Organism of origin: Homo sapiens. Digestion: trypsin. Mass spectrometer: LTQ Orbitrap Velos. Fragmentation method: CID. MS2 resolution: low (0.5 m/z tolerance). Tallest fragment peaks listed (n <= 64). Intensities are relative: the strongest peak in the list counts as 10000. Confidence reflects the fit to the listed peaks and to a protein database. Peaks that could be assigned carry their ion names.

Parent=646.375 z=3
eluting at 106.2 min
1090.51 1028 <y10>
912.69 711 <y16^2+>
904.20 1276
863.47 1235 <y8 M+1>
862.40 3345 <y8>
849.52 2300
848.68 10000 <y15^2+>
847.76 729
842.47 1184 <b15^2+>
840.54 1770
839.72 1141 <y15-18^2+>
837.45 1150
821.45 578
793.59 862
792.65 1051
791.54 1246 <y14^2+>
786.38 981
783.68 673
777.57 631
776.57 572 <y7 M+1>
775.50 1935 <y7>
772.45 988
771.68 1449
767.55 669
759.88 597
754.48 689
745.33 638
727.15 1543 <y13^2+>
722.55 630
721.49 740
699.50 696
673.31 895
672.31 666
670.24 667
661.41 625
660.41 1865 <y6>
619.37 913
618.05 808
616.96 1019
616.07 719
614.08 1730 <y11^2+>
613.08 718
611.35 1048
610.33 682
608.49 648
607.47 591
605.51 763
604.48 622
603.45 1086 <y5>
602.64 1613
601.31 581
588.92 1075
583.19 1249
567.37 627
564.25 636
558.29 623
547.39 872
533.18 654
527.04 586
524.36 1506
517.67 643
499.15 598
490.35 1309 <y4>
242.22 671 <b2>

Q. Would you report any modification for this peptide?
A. The answer is yes: a heavy SILAC label on K7 and a heavy SILAC label on K17.

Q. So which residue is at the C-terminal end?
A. Residue: lysine (K).

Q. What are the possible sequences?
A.
* LQNEILK(+8)DLSDGIHVVK(+8) - 99%

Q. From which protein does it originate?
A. Cytoskeleton-associated protein 4 (CKAP4, Q07065), residues 207 to 223.

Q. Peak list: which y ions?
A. y4, y5, y6, y7, y8, y10, y11, y13, y14, y15 and y16.

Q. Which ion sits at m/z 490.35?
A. m/z 490.35 is y4: the last 4 residues (HVVK), charge 1+.